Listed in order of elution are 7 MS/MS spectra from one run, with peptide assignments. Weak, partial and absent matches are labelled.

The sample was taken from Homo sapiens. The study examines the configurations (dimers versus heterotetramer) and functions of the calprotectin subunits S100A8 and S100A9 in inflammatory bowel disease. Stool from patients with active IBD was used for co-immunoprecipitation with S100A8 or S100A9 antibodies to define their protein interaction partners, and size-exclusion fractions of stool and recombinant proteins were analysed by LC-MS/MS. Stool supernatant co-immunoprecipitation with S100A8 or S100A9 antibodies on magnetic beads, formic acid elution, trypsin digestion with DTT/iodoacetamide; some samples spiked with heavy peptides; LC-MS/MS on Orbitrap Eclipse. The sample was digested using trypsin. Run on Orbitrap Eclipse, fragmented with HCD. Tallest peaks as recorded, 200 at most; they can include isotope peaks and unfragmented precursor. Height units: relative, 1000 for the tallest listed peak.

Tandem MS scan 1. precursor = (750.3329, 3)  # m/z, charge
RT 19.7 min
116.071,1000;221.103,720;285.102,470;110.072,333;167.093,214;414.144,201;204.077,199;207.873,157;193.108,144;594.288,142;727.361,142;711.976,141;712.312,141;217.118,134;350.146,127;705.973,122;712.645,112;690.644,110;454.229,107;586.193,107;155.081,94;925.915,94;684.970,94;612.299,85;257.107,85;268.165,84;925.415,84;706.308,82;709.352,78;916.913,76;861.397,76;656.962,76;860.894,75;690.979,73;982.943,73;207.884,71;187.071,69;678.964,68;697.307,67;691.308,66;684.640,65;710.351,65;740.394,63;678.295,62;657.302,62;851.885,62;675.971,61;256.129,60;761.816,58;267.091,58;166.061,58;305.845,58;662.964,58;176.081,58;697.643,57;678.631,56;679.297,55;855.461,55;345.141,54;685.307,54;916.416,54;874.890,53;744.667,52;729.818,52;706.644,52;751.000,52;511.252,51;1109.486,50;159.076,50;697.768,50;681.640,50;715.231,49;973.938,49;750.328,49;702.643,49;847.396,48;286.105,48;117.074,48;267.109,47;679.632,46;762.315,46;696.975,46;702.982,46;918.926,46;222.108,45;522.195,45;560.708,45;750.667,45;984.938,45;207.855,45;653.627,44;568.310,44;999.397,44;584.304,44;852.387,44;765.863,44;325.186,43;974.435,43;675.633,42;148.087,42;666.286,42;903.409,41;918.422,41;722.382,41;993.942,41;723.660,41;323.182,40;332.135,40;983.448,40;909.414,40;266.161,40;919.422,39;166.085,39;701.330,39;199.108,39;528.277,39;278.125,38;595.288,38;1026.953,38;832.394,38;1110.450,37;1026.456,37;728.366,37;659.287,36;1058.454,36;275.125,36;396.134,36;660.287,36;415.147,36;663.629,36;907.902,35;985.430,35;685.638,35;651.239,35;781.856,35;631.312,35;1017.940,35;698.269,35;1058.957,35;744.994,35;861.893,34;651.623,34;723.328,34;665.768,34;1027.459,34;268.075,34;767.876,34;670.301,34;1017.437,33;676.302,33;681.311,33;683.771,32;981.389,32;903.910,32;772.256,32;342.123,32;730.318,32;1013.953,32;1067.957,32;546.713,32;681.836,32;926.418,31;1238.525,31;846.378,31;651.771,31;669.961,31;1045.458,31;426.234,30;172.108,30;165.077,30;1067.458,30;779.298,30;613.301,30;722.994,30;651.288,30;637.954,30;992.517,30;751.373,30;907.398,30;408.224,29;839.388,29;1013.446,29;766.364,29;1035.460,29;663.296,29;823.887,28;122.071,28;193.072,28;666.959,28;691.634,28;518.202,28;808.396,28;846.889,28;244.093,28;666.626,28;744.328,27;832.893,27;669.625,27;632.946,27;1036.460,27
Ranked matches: {"M(+15.99)HEGDEGPGH(+57.02)HHKPGLGEGTP": "20%", "MH(+15.99)EGDEGPGH(+57.02)HHKPGLGEGTP": "5%", "M(+15.99)HEGDEGPGHH(+57.02)HKPGLGEGTP": "5%", "M(+15.99)HEGDEGPGHHH(+57.02)KPGLGEGTP": "5%", "none of these": "65%"}
Fragment assignments, taking the likeliest candidate:
ion	m/z
y(1)	116.071
b(2)-CH4SO	221.103
b(2)	285.102
Imm-H	110.072
b(3)	414.144
y(8)	727.361
y(2)	217.118
b(3)-CH4SO	350.146
int PGLGE	454.229
b(5)	586.193
y(7)-H2O	612.299
a(2)	257.107
int PGL	268.165
y(8)-H2O	709.352
y(19)^2	982.943
y(8)-H2O iso1	710.351
y(3)-H2O	256.129
b(13)^2	761.816
b(2)-H2O	267.091
y(9)	855.461
int GEGT	345.141
p-H2O^3 iso1	744.667
p^3 iso2	751.000
int PGLGEG	511.252
b(12)^2	697.768
b(6)	715.231
y(19)-H2O^2	973.938
p^3	750.328
b(2) iso1	286.105
y(1) iso1	117.074
b(13)^2 iso1	762.315
y(18)^2 iso1	918.926
b(2)-CH4SO iso1	222.108
b(5)-CH4SO	522.195
b(10)^2	560.708
p^3 iso1	750.667
int PGLG	325.186
y(19)-H2O^2 iso1	974.435
y(18)^2	918.422
y(19)^2 iso1	983.448
y(18)-H2O^2	909.414
y(18)^2 iso2	919.422
y(2)-H2O	199.108
y(16)^2	832.394
y(8) iso1	728.366
b(20)-H2O^2	1058.454
b(3)-H2O	396.134
b(3) iso1	415.147
b(6)-CH4SO	651.239
b(12)^2 iso1	698.269
b(20)-H2O^2 iso1	1058.957
y(15)^2	767.876
b(7)	772.256
b(20)^2 iso1	1067.957
y(13)-H2O^2	681.836
b(20)^2	1067.458
y(7)-H2O iso1	613.301
y(10)	992.517
int PGH(+57.02)HHK	751.373
y(16)-NH3^2	823.887
int GEG	244.093
p-H2O^3	744.328
y(16)^2 iso1	832.893

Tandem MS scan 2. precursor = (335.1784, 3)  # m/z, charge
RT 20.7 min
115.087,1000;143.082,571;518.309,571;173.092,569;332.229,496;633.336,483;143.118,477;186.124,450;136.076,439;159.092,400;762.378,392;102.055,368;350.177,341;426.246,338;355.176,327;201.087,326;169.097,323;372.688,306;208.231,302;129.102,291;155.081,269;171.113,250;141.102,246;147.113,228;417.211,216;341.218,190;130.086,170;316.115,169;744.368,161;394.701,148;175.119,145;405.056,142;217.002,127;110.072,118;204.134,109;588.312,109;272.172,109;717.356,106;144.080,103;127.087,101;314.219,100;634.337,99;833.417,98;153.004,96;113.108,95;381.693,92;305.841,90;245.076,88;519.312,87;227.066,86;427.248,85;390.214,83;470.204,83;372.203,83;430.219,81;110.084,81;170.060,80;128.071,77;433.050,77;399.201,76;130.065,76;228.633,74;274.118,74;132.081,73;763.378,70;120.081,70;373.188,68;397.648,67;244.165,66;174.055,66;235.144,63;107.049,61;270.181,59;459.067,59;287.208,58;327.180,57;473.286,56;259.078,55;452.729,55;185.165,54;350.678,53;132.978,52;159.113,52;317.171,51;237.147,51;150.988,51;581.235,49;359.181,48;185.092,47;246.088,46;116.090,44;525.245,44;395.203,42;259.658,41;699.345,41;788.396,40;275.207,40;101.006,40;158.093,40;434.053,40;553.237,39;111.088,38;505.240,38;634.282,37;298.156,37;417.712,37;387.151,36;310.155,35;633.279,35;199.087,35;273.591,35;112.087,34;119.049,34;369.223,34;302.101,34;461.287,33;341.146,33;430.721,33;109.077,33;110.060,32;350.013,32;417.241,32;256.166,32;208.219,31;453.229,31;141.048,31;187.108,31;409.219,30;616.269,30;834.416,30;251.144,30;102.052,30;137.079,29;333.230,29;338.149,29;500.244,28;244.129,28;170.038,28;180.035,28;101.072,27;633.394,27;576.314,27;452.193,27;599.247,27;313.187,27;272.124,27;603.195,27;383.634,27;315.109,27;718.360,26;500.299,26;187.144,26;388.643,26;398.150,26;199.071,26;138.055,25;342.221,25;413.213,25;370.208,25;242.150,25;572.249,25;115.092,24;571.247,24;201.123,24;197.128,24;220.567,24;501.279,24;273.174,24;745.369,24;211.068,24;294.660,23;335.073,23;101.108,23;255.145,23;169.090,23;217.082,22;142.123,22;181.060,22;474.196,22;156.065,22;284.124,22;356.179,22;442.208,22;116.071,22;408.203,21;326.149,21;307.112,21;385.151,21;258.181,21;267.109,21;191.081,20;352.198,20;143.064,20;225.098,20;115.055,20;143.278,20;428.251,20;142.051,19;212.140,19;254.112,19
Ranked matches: {"VAAEDWK(+57.02)K": "75%", "none of these": "25%"}
Fragment assignments:
ion	m/z
y(3)	518.309
y(2)	332.229
y(4)	633.336
a(2)	143.118
Imm-W	159.092
y(5)	762.378
Imm-E	102.055
y(5)-H2O^2	372.688
y(1)-H2O	129.102
b(2)	171.113
y(1)	147.113
y(6)^2	417.211
y(1)-NH3	130.086
int AED	316.115
y(5)-H2O	744.368
y(2)-H2O	314.219
y(4) iso1	634.337
y(6)	833.417
y(5)^2	381.693
y(3) iso1	519.312
y(5) iso1	763.378
y(5)-H2O^2 iso1	373.188
y(7)^2	452.729
y(4)^2	317.171
y(3)^2	259.658
y(6)^2 iso1	417.712
int AAED	387.151
y(7)^2 iso1	453.229
int EDWK(+57.02)	616.269
y(6) iso1	834.416
y(3)-NH3^2	251.144
y(2) iso1	333.230
int AAE	272.124
y(3)-H2O	500.299
b(3)	242.150
y(3)-NH3	501.279
y(5)-H2O iso1	745.369
Imm-K	101.108
y(6)-H2O^2	408.203
int AAE-H2O	254.112

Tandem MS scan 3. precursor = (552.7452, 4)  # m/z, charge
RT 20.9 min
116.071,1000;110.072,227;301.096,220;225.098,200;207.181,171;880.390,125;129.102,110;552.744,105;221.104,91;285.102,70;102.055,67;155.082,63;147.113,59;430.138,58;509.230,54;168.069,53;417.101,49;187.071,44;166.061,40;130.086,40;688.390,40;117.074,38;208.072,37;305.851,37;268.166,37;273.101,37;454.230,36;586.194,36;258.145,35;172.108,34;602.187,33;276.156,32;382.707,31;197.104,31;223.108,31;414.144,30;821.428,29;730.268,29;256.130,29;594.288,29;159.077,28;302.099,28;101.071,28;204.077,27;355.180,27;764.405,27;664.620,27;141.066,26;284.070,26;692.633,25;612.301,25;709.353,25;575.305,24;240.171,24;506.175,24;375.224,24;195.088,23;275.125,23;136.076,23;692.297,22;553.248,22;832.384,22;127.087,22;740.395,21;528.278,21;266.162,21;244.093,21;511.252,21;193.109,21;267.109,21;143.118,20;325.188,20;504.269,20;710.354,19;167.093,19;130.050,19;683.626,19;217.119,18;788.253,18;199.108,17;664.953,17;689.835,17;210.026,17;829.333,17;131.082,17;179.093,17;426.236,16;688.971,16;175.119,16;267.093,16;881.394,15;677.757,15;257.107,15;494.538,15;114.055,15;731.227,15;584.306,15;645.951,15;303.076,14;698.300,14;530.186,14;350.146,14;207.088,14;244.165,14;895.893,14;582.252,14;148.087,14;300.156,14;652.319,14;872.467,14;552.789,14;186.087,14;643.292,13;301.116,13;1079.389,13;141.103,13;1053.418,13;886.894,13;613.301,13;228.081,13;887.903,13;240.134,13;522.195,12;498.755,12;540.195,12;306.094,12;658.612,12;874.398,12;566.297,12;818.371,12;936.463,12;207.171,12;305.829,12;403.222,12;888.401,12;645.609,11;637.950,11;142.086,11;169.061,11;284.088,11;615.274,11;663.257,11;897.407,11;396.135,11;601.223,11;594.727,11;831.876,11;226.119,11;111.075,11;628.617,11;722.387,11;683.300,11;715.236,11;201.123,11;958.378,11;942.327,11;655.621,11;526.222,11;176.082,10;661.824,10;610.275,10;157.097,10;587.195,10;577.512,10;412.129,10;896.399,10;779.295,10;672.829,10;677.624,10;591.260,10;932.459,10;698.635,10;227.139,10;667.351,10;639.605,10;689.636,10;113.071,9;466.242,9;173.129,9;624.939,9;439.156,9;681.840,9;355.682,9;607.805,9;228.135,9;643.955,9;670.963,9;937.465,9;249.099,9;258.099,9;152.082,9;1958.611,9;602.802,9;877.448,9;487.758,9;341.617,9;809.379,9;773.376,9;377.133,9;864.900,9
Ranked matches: {"M(+15.99)H(+15.99)EGDEGPGHHHKPGLGEGTP": "35%", "none of these": "65%"}
Fragment assignments:
ion	m/z
y(1)	116.071
Imm-H	110.072
b(2)	301.096
p^4	552.744
Imm-E	102.055
b(3)	430.138
y(1) iso1	117.074
int PGL	268.166
a(2)	273.101
int PGLGE	454.230
b(5)	602.187
y(3)-H2O	256.130
int EGD	302.099
b(19)^3	664.620
y(7)-H2O	612.301
y(8)-H2O	709.353
int GEG	244.093
int PGLGEG	511.252
int PGLG	325.188
y(8)-H2O iso1	710.354
y(2)	217.119
b(7)	788.253
y(2)-H2O	199.108
b(19)^3 iso1	664.953
b(13)^3	494.538
b(6)	731.227
b(20)^3	698.300
int LGE	300.156
b(10)	1079.389
y(7)-H2O iso1	613.301
b(10)^2	540.195
int HHK	403.222
b(18)^3	645.609
int EGD-H2O	284.088
Imm-H iso1	111.075
b(9)	942.327
b(3)-H2O	412.129
b(20)^3 iso1	698.635
int GLG	228.135
y(10)-H2O^2	487.758

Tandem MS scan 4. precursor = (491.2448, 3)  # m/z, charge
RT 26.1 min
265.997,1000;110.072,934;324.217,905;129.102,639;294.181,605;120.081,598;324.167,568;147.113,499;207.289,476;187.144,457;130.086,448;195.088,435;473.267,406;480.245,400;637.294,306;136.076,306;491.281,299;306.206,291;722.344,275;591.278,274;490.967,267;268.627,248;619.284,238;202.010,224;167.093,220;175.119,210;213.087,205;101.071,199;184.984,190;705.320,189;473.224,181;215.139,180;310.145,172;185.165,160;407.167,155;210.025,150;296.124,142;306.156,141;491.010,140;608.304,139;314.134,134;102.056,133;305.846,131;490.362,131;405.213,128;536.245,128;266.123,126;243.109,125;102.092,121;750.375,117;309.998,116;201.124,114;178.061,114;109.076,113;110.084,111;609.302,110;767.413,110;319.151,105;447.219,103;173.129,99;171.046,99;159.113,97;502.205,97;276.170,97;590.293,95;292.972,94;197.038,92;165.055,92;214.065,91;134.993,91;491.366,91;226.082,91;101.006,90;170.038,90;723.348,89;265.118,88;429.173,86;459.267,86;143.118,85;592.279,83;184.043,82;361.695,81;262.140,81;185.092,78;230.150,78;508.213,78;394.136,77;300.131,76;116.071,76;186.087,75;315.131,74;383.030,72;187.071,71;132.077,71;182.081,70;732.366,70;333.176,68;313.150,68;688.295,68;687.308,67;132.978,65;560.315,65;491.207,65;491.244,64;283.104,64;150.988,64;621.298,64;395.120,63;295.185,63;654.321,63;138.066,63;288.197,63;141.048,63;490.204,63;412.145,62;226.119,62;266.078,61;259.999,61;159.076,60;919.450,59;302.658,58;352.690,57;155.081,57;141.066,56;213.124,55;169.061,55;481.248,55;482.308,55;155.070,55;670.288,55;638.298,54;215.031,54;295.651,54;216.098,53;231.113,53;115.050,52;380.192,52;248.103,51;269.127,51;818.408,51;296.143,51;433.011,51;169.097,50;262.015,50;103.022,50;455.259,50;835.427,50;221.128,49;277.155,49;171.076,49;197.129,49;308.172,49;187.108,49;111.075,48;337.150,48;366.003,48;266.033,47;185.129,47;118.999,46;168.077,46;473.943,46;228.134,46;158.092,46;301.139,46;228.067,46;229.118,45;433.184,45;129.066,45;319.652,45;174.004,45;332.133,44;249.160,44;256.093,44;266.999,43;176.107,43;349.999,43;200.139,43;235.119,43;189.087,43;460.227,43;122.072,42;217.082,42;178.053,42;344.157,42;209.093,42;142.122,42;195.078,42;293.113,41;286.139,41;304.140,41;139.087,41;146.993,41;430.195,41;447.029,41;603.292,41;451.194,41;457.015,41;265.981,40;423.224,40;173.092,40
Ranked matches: {"LGH(+15.99)PDTLNQGEFK": "70%", "none of these": "30%"}
Fragment assignments:
ion	m/z
Imm-H	110.072
y(1)-H2O	129.102
y(2)	294.181
Imm-F	120.081
b(3)	324.167
y(1)	147.113
y(1)-NH3	130.086
y(4)	480.245
b(6)	637.294
y(6)	722.344
y(5)-NH3	591.278
b(5)^2	268.627
b(6)-H2O	619.284
Imm-Q	101.071
y(6)-NH3	705.320
b(6)-H2O^2	310.145
int PDT-H2O	296.124
b(3)-H2O	306.156
y(5)	608.304
int PDT	314.134
Imm-E	102.056
y(3)-H2O	405.213
b(5)	536.245
b(7)	750.375
a(6)	609.302
b(6)^2	319.151
y(2)-H2O	276.170
y(5)-H2O	590.293
y(6) iso1	723.348
int NQGE	429.173
a(2)	143.118
y(5)-NH3 iso1	592.279
int NQG	300.131
int QGE	315.131
b(7)-H2O	732.366
p^3	491.244
y(2) iso1	295.185
y(8)-NH3	919.450
y(4) iso1	481.248
b(6) iso1	638.298
y(5)-H2O^2	295.651
b(5)^2 iso1	269.127
y(7)-NH3	818.408
y(5)-NH3^2	296.143
y(7)	835.427
y(2)-NH3	277.155
Imm-H iso1	111.075
b(6)^2 iso1	319.652
y(8)-NH3^2	460.227
y(3)	423.224

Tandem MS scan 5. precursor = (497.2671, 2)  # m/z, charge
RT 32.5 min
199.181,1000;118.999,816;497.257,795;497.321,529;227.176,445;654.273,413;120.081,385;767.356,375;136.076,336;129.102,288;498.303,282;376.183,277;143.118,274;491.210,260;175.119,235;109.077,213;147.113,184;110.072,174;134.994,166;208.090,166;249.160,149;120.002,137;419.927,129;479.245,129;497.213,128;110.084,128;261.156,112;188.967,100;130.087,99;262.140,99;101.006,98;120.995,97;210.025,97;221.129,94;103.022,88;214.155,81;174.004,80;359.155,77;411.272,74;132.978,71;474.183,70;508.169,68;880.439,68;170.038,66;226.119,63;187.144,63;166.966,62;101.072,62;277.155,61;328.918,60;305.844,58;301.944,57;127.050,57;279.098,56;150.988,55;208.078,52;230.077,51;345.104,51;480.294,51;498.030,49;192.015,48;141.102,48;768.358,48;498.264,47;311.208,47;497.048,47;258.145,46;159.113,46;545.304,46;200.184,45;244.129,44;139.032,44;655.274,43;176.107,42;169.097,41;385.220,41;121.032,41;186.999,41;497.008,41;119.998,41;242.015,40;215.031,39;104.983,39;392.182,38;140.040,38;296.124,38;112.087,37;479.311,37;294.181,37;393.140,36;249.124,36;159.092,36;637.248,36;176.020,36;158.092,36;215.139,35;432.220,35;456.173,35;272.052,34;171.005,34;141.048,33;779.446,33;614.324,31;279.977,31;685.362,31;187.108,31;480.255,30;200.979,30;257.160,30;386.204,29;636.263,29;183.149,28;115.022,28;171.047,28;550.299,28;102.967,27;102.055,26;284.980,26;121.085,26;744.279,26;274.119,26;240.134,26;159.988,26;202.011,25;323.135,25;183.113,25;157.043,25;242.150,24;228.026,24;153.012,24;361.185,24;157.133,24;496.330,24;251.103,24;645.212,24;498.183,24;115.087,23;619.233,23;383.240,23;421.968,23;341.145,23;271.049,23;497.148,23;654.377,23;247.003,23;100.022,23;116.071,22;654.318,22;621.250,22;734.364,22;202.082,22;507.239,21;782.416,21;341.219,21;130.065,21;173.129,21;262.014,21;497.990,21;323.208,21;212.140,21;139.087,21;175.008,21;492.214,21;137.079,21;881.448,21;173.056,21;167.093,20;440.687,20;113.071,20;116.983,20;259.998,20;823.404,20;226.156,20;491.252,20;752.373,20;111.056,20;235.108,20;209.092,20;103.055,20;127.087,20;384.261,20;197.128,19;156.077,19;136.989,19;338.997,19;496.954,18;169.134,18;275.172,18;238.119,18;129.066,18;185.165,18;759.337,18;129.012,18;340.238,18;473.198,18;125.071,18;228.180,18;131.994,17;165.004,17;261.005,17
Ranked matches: {"LLIYDNN(+0.98)K": "80%", "LLIYDN(+0.98)NK": "20%"}
Fragment assignments, taking the likeliest candidate:
ion	m/z
a(2)	199.181
b(2)	227.176
y(5)	654.273
y(6)	767.356
Imm-Y	136.076
y(1)-H2O	129.102
y(3)	376.183
y(4)	491.210
y(1)	147.113
y(1)-NH3	130.087
y(2)	262.140
y(3)-NH3	359.155
y(4)-NH3	474.183
int YDNN(+0.98)	508.169
y(7)	880.439
int DNN(+0.98)	345.104
y(6) iso1	768.358
a(2) iso1	200.184
y(2)-H2O	244.129
y(5) iso1	655.274
int IYD	392.182
int YDN	393.140
y(5)-NH3	637.248
y(5)-H2O	636.263
y(4) iso1	492.214
Imm-Y iso1	137.079
y(7) iso1	881.448
y(4)-H2O	473.198
b(2) iso1	228.180

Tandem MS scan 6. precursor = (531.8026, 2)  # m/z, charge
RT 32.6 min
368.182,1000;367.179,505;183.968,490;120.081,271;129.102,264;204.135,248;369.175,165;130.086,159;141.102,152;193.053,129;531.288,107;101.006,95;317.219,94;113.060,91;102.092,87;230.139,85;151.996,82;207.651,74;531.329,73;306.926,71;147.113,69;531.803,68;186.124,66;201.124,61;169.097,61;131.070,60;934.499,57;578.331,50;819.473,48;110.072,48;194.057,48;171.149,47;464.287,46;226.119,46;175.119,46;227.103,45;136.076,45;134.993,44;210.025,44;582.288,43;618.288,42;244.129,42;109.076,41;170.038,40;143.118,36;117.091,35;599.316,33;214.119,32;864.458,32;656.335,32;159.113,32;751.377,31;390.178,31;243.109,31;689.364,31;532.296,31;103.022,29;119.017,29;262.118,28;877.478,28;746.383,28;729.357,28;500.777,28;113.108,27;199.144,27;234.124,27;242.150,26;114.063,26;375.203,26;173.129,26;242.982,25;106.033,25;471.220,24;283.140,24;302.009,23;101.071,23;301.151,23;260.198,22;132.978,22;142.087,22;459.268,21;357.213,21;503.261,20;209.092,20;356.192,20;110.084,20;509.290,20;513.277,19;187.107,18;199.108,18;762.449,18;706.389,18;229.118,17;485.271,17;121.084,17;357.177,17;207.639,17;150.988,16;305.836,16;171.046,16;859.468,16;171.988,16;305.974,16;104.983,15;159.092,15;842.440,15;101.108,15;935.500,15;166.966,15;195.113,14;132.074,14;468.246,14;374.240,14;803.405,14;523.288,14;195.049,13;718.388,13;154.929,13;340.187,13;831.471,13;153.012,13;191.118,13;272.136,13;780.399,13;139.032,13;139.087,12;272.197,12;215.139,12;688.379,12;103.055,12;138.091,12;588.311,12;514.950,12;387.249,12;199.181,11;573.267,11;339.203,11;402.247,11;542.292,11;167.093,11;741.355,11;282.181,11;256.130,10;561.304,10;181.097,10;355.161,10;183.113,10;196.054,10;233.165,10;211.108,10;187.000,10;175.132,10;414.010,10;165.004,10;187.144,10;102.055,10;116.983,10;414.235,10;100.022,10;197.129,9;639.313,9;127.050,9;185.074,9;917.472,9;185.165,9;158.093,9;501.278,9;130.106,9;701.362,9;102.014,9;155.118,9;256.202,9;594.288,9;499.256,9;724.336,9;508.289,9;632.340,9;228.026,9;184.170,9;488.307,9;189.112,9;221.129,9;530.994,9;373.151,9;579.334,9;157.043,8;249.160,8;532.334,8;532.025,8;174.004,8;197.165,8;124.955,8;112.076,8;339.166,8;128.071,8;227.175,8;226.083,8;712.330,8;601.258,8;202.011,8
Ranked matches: no peptide assigned

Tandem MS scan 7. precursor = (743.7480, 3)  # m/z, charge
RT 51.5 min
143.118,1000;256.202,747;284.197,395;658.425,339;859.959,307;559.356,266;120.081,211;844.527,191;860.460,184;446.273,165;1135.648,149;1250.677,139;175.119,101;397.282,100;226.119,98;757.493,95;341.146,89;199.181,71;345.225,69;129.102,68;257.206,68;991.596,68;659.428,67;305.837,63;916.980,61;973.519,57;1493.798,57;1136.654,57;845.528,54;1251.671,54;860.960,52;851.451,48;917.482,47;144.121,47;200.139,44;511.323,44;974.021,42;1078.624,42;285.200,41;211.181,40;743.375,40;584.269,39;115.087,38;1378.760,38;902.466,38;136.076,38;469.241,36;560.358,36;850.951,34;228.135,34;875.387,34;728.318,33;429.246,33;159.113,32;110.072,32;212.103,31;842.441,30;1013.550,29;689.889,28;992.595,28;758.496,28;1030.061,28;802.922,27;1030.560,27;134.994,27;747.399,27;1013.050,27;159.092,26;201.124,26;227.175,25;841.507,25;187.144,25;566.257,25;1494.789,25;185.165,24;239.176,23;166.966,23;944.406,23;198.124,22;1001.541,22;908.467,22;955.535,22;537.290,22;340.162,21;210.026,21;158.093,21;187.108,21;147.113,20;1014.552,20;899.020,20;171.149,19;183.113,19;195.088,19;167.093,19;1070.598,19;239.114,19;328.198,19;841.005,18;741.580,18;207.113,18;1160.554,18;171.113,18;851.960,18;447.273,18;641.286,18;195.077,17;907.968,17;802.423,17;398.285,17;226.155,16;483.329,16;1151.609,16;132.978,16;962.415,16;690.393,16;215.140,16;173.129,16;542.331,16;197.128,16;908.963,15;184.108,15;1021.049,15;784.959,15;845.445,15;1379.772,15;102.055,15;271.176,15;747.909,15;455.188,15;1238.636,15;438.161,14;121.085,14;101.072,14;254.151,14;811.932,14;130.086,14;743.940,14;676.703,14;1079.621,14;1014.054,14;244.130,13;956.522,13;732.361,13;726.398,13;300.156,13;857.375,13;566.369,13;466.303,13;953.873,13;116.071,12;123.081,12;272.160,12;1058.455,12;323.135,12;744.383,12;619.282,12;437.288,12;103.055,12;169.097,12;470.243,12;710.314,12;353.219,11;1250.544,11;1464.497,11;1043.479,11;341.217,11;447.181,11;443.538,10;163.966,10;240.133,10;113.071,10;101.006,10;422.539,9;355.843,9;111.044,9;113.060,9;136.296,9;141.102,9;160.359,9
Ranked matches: {"(+57.02)-ILLNPQDKDGSFSVVITGLR": "90%"}
Fragment assignments:
ion	m/z
a(1)	143.118
a(2)	256.202
b(2)	284.197
y(6)	658.425
y(16)^2	859.959
y(5)	559.356
Imm-F	120.081
y(8)	844.527
y(16)^2 iso1	860.460
y(4)	446.273
y(11)	1135.648
y(12)	1250.677
y(1)	175.119
b(3)	397.282
int PQ	226.119
y(7)	757.493
int PQD	341.146
int LL-CO	199.181
y(3)	345.225
a(2) iso1	257.206
y(9)	991.596
y(6) iso1	659.428
y(17)^2	916.980
y(18)^2	973.519
y(14)	1493.798
y(11) iso1	1136.654
y(8) iso1	845.528
y(12) iso1	1251.671
y(16)^2 iso2	860.960
y(16)-H2O^2 iso1	851.451
y(17)^2 iso1	917.482
a(1) iso1	144.121
int LN-CO	200.139
b(4)	511.323
y(18)^2 iso1	974.021
y(10)	1078.624
b(2) iso1	285.200
int PQDKD	584.269
y(13)	1378.760
int PQDK	469.241
y(5) iso1	560.358
y(16)-H2O^2	850.951
int LN	228.135
y(4)-NH3	429.246
int SV-CO	159.113
int NP	212.103
y(13)^2	689.889
y(9) iso1	992.595
y(7) iso1	758.496
y(19)^2	1030.061
y(15)-NH3^2	802.922
y(19)^2 iso1	1030.560
y(14)^2	747.399
int LL	227.175
int IT-CO	187.144
y(14) iso1	1494.789
int PQ-CO	198.124
y(17)-NH3^2	908.467
int NPQ	340.162
y(1)-NH3	158.093
int SV	187.108
y(3)-NH3	328.198
b(1)	171.113
y(16)-H2O^2 iso2	851.960
y(4) iso1	447.273
int PQDKDG	641.286
y(17)-H2O^2	907.968
y(15)-H2O^2	802.423
b(3) iso1	398.285
a(4)	483.329
b(10)	1151.609
y(13)^2 iso1	690.393
int IT	215.140
y(5)-NH3	542.331
int IT-H2O	197.128
y(17)-NH3^2 iso1	908.963
int NP-CO	184.108
y(19)-H2O^2	1021.049
y(13) iso1	1379.772
y(2)-NH3	271.176
int NPQD	455.188
b(11)	1238.636
Imm-F iso1	121.085
Imm-Q	101.072
int ITG-H2O	254.151
y(10) iso1	1079.621
int DK	244.130
int ITG	272.160
int SV-H2O	169.097
int PQDK iso1	470.243
int LLN	341.217